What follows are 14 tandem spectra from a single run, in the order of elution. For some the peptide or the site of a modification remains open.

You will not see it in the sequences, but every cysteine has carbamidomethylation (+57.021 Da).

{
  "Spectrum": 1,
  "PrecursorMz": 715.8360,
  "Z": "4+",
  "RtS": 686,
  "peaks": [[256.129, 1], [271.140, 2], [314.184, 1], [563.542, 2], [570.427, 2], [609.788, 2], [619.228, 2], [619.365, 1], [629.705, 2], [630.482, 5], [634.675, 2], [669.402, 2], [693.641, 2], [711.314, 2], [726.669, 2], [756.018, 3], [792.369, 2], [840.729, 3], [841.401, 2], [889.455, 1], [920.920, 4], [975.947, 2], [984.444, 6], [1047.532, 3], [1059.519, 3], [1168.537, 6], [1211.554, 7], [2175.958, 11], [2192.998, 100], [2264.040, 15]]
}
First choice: AAAGAPSAAPQQQQHEEEGGDDDRAVVR - 90%
Modifications: none | Matched intensity: 75% | Residues whose order the peaks leave open: A1-G4, A5-P6, S7-A8, P10-Q11, Q12-E18, G19-R28
Assignments:
mz,ion
256.129,int APS
271.140,b4
920.920,b19-H2O++
984.444,y17++
1059.519,y10
1211.554,y22++
2175.958,y19-NH3
2192.998,y19
2264.040,y20

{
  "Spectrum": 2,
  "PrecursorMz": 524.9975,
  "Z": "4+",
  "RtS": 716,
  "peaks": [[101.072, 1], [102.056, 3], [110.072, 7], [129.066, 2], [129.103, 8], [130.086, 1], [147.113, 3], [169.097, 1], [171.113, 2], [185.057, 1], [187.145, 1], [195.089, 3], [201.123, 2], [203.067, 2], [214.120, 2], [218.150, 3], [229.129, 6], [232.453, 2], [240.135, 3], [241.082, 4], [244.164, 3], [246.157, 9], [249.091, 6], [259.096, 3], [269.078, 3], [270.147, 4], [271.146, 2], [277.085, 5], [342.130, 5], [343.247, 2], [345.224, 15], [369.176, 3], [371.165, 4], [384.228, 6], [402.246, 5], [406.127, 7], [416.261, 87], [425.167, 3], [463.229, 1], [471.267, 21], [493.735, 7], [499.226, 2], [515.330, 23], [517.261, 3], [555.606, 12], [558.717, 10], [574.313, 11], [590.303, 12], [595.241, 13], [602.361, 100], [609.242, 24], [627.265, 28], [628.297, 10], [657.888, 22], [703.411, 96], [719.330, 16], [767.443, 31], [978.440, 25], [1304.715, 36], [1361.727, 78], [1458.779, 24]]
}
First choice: M[Oxidation]EEEASEQHGHITSVAVAR - 99%
Modifications: oxidation on M1 | Matched intensity: 46% | Residues whose order the peaks leave open: M1-E2, E4-Q8, H9-I12, A18-R19
Assignments:
mz,ion
101.072,imm. Q
102.056,imm. E
110.072,imm. H
171.113,int VA
195.089,int HG
229.129,y2-NH3
246.157,y2
249.091,a2
277.085,b2
342.130,b3-CH4SO
345.224,y3
406.127,b3
416.261,y4
515.330,y5
574.313,y11++
602.361,y6
703.411,y7

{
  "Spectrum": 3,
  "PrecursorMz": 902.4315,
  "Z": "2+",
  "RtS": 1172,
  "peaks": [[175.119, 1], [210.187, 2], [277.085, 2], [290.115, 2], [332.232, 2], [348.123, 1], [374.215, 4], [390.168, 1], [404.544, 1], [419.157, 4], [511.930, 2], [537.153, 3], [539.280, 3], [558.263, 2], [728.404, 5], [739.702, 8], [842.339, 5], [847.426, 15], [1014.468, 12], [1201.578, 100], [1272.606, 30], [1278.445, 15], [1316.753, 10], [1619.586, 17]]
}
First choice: AAM[Oxidation]ELAPAADGSLTDAQR - 90%
Modifications: oxidation on M3 | Matched intensity: 71% | Residues whose order the peaks leave open: A1-M3, P7-D10, S12-D15, A16-Q17
Assignments:
mz,ion
175.119,y1
277.085,int M[Oxidation]E
290.115,b3
348.123,int AM[Oxidation]E
374.215,y3
390.168,int M[Oxidation]EL
419.157,b4
539.280,b6-CH4SO
847.426,y8
1014.468,b11
1201.578,y12
1272.606,y13

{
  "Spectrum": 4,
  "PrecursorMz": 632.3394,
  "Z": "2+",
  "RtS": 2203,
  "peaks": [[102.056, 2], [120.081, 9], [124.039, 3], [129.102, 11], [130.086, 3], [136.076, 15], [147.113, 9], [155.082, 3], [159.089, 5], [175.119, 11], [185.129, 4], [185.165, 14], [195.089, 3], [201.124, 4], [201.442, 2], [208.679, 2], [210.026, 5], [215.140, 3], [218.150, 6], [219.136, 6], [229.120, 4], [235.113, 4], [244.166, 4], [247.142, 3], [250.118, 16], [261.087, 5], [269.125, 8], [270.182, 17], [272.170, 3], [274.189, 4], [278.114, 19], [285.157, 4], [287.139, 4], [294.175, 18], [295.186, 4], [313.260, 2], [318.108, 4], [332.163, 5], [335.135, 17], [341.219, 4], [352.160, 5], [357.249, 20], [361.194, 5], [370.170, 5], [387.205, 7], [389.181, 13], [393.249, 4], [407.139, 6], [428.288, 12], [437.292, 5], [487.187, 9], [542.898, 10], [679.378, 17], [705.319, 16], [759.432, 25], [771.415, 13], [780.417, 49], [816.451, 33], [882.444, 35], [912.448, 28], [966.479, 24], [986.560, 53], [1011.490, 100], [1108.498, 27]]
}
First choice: NYGLGPYAAPIK - 99%
Modifications: none | Matched intensity: 33% | Residues whose order the peaks leave open: N1-Y2, P6-A8, P10-I11
Assignments:
mz,ion
129.102,y1-H2O
130.086,y1-NH3
136.076,imm. Y
147.113,y1
250.118,a2
261.087,b2-NH3
278.114,b2
318.108,b3-NH3
332.163,int PYA
335.135,b3
357.249,y3
389.181,int GPYA
428.288,y4
759.432,y7
816.451,y8
986.560,y10

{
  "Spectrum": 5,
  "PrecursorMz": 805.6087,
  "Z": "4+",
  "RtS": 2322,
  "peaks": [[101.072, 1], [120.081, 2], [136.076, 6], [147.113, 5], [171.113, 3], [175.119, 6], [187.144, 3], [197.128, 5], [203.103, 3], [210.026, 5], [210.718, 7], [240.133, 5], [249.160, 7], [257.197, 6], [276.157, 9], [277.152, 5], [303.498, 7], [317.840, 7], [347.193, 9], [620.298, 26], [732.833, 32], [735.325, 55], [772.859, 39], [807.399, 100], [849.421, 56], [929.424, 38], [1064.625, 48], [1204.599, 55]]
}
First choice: LYTACKDDVSNLCKDADSGEEIDCLAEK - 60%
Assignments:
mz,ion
136.076,imm. Y
147.113,y1
249.160,a2
276.157,y2
277.152,b2
347.193,y3
620.298,y5
735.325,y6

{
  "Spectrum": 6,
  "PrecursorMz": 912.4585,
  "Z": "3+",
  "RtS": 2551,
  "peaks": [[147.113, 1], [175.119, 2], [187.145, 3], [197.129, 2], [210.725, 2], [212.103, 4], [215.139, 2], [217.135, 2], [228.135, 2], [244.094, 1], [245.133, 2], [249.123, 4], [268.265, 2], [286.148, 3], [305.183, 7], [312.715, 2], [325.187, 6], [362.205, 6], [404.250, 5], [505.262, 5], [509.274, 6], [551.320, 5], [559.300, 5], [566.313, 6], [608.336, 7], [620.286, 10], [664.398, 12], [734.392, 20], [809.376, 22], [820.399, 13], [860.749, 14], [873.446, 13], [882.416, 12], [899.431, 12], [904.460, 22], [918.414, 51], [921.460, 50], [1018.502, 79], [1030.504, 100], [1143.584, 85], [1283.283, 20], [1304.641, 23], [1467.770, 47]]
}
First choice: LTADQALAHPWVQGQTPTTVDEAASK - 90%
Modifications: none | Matched intensity: 33% | Residues whose order the peaks leave open: L1-T2, A3-Q13, G14-T16, T19-V20, E22-A23, A24-S25
Assignments:
mz,ion
147.113,y1
187.145,a2
197.129,b2-H2O
215.139,b2
305.183,y3
505.262,y5
620.286,y6
820.399,y8
899.431,y17-NH3++
904.460,b9-NH3
921.460,y9
1018.502,y10
1304.641,y13

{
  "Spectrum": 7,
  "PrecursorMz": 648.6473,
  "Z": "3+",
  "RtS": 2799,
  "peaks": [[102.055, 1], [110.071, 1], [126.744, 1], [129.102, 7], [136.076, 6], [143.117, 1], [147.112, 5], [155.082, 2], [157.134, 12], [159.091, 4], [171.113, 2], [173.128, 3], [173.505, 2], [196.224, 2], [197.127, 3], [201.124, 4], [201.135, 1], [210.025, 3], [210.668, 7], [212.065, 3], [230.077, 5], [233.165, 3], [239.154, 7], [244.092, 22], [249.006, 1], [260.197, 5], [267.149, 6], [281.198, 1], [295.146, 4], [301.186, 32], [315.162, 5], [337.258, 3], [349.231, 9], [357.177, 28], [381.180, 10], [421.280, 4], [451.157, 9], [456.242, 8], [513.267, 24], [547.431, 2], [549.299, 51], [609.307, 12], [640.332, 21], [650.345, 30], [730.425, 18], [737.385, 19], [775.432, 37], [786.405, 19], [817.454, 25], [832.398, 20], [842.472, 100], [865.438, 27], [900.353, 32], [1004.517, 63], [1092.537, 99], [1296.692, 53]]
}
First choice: NM[Oxidation]CHQVNINSLEEVIK - 90%
Modifications: oxidation on M2 | Matched intensity: 11% | Residues whose order the peaks leave open: N1-N7, I8-N9, L11-V14
Assignments:
mz,ion
102.055,imm. E
110.071,imm. H
129.102,y1-H2O
147.112,y1
260.197,y2
730.425,y6
817.454,y7
900.353,b7

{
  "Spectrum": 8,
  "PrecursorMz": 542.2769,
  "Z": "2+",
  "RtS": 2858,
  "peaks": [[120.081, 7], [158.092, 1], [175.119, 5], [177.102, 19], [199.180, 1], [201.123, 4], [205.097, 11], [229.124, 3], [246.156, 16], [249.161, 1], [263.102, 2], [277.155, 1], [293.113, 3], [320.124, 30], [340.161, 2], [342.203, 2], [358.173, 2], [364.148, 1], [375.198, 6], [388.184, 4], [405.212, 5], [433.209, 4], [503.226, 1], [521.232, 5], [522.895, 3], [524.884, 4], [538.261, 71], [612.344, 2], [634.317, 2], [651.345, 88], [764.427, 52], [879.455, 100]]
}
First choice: GFDLIYEAR - 99%
Modifications: none | Matched intensity: 95% | Residues whose order the peaks leave open: G1-F2
Assignments:
mz,ion
120.081,imm. F
158.092,y1-NH3
175.119,y1
177.102,a2
205.097,b2
246.156,y2
249.161,int IY-CO
263.102,int FD
277.155,int IY
293.113,int YE
320.124,b3
342.203,int DLI
358.173,y3-NH3
364.148,int YEA
375.198,y3
405.212,a4
433.209,b4
521.232,y4-NH3
538.261,y4
634.317,y5-NH3
651.345,y5
764.427,y6
879.455,y7

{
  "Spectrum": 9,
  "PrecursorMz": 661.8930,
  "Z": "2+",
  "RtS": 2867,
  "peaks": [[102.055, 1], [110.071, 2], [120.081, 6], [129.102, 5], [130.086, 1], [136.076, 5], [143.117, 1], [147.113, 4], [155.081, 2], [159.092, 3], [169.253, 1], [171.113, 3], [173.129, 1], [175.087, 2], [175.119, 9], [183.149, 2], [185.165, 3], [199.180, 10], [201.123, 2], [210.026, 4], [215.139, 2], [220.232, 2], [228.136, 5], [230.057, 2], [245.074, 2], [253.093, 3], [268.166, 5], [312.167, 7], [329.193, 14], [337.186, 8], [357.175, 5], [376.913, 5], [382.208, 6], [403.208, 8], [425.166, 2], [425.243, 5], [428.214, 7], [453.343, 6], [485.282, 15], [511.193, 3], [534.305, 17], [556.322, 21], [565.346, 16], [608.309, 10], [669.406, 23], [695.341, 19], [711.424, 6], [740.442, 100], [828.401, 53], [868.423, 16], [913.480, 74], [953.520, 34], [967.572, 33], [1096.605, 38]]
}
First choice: LIENIALAGVPGR - 99%
Modifications: none | Matched intensity: 45% | Residues whose order the peaks leave open: N4-I5, G9-V10, P11-G12
Assignments:
mz,ion
102.055,imm. E
155.081,int PG
175.119,y1
199.180,a2
228.136,int NI
312.167,y3-NH3
329.193,y3
357.175,int IEN
428.214,int ENIA
485.282,y5
556.322,y6
669.406,y7
740.442,y8
967.572,y10
1096.605,y11

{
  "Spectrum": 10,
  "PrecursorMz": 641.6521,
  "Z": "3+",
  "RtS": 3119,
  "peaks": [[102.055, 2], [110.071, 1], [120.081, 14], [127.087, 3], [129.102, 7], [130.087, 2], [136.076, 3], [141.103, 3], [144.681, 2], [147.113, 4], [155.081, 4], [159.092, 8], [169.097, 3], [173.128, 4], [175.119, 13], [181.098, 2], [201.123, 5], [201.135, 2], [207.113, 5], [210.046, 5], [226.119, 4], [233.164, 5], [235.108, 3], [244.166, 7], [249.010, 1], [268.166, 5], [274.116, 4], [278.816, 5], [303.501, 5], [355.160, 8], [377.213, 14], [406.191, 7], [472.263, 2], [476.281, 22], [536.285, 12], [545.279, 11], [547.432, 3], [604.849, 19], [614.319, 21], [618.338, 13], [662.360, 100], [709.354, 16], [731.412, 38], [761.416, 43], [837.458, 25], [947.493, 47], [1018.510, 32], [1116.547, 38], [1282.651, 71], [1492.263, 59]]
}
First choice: LQNM[Oxidation]GFTPAGEVWVTTR - 90%
Modifications: oxidation on M4 | Matched intensity: 32% | Residues whose order the peaks leave open: L1-A9, G10-V12
Assignments:
mz,ion
102.055,imm. E
120.081,imm. F
159.092,imm. W
175.119,y1
226.119,int PAG
355.160,int PAGE
377.213,y3
476.281,y4
662.360,y5
947.493,y8

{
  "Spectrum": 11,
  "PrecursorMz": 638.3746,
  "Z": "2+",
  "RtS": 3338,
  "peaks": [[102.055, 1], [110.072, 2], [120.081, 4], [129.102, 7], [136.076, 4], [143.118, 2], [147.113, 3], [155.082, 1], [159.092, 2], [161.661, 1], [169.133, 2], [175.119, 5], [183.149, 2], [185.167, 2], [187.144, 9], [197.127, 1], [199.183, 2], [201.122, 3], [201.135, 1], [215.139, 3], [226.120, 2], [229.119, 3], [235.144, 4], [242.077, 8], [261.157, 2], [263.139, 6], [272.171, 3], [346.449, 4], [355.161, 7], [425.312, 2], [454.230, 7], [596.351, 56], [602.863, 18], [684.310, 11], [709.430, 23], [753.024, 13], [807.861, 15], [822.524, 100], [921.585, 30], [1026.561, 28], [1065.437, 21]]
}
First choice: LDPGALAGPPLVR - 90%
Modifications: none | Matched intensity: 34% | Residues whose order the peaks leave open: L1-D2, P3-A5, A7-V12
Assignments:
mz,ion
175.119,y1
201.122,a2
226.120,int PGA
229.119,b2
454.230,b5
709.430,y7
822.524,y8

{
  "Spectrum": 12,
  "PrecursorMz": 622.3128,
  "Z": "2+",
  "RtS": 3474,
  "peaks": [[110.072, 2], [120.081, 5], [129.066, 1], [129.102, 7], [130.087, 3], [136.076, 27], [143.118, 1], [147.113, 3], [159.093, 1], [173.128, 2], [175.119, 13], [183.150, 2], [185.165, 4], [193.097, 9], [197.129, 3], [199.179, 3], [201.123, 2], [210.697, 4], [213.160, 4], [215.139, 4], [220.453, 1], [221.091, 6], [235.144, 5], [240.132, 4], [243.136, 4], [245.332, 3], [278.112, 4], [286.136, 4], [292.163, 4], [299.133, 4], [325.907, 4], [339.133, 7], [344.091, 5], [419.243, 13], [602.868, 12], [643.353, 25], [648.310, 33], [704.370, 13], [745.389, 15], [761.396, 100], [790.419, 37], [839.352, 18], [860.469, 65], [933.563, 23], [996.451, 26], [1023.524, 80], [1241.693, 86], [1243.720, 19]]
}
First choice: GYYVLNDMLR - 99%
Modifications: none | Matched intensity: 49% | Residues whose order the peaks leave open: G1-Y2, N6-D7, M8-L9
Assignments:
mz,ion
136.076,imm. Y
175.119,y1
185.165,int VL-CO
193.097,a2
213.160,int VL
221.091,b2
419.243,y3
648.310,y5
761.396,y6
860.469,y7
1023.524,y8

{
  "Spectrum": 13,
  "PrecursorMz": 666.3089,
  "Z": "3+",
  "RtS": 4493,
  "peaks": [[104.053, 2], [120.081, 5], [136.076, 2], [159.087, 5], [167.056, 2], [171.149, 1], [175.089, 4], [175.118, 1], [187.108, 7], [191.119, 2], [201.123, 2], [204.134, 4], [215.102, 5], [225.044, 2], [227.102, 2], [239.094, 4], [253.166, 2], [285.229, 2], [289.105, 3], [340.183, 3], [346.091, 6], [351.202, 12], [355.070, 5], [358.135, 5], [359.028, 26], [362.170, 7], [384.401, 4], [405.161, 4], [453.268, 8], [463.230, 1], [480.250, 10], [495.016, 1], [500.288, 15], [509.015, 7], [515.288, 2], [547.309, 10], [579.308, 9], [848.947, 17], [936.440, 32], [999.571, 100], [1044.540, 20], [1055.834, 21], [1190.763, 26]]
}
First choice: DVFAGIDDDINDQVEFGK - 90%
Modifications: none | Matched intensity: 21% | Residues whose order the peaks leave open: D1-V2, A4-I10, N11-Q13, V14-E15, G17-K18
Assignments:
mz,ion
120.081,imm. F
187.108,a2
204.134,y2
215.102,b2
351.202,y3
358.135,int NDQ
362.170,b3
579.308,y5
936.440,y8

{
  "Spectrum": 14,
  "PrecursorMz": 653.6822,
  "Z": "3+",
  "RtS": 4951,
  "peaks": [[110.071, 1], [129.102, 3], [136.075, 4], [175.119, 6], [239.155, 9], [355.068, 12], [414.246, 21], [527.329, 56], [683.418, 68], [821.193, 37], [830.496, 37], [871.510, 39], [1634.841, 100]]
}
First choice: GGGGSTTQLLEQFGVLAPAR - 90%
Modifications: none | Matched intensity: 48% | Residues whose order the peaks leave open: G1-Q12, G14-V15, A17-A19
Assignments:
mz,ion
175.119,y1
414.246,y4
527.329,y5
683.418,y7
830.496,y8

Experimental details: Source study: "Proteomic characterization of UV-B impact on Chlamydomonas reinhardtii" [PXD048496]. The sample was taken from Chlamydomonas reinhardtii. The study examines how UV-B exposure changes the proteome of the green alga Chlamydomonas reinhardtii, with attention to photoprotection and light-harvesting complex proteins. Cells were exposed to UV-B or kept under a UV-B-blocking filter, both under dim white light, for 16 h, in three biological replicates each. Sample conditions: material: cells, membrane-enriched pellet; treatment: UV-B; time: 16 h; medium: High Salt Medium. Enzyme used for proteolysis: trypsin. The peptides were measured on Q Exactive HF.